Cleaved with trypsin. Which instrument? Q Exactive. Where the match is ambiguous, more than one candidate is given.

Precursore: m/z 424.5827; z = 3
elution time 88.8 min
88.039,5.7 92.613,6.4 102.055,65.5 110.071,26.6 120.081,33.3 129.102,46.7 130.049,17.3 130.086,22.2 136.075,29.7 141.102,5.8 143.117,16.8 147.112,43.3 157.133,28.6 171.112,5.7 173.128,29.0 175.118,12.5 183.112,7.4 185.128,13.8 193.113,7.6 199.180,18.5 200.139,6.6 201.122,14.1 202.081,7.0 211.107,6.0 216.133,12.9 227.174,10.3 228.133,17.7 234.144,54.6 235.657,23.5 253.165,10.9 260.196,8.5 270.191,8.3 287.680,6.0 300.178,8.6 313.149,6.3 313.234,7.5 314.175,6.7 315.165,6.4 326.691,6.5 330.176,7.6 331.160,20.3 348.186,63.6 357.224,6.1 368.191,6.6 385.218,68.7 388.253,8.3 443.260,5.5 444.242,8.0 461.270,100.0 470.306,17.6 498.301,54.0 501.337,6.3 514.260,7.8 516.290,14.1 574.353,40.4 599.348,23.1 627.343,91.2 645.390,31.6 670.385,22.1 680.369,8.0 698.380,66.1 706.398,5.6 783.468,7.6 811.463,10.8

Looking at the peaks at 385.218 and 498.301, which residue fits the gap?
The residue mass of leucine or isoleucine (L/I) is 113.084, which matches the gap of 113.083.

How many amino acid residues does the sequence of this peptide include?
The peptide is 11 residues long.

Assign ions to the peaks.
147.112 -> y1 +K; 234.144 -> y2 +S; 348.186 -> y3 +N; 461.270 -> y4 +L; 574.353 -> y5 +L; 287.680 -> y5^2+; 645.390 -> y6 +A; 270.191 -> b2 +LR; 385.218 -> b3 +D; 193.113 -> b3^2+; 498.301 -> b4 +L; 627.343 -> b5 +E; 314.175 -> b5^2+; 698.380 -> b6 +A; 811.463 -> b7 +L; 129.102 -> y1-H2O; 130.086 -> y1-NH3; 216.133 -> y2-H2O; 330.176 -> y3-H2O; 331.160 -> y3-NH3; 443.260 -> y4-H2O; 444.242 -> y4-NH3; 253.165 -> b2-NH3; 368.191 -> b3-NH3; 680.369 -> b6-H2O; 357.224 -> a3; 470.306 -> a4; 599.348 -> a5; 670.385 -> a6; 783.468 -> a7; 157.133 -> int(AL-CO); 185.128 -> int(AL); 199.180 -> int(LL-CO); 200.139 -> int(LN-CO); 202.081 -> int(NS); 227.174 -> int(LL); 228.133 -> int(LN); 315.165 -> int(LNS); 514.260 -> int(RDLE); 88.039 -> imm. D; 102.055 -> imm. E

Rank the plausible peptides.
1. LRDLEALLNSK	very high

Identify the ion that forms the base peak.
The identity of the m/z 461.270 peak is y4: the last 4 residues (LNSK), charge 1+.

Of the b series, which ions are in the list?
b2, b3, b4, b5, b6 and b7.

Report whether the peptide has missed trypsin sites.
Yes, 1; the enzyme did not cut after R2.

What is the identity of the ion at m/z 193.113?
Peak at m/z 193.113, assigned b3^2+: the first 3 residues (LRD), charge 2+.